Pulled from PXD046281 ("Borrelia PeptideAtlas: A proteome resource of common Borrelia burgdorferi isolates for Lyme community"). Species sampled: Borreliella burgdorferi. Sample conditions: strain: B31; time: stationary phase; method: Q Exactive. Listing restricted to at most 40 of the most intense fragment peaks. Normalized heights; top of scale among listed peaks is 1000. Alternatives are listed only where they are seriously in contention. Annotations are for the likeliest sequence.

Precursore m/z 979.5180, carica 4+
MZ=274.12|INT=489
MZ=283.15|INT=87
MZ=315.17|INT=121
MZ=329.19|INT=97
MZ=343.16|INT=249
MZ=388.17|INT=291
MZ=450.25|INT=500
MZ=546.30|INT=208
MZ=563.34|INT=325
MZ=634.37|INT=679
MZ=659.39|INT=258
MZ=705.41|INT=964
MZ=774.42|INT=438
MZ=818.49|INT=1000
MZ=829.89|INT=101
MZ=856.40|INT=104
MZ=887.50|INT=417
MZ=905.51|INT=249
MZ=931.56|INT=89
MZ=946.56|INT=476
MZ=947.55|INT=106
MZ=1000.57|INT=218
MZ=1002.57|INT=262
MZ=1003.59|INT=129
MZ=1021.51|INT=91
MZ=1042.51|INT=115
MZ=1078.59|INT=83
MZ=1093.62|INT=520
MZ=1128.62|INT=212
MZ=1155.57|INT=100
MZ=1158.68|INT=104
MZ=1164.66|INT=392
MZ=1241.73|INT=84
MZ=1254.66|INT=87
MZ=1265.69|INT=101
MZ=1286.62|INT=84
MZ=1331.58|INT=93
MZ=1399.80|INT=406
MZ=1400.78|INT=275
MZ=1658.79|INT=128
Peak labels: -
Leading candidate: unassigned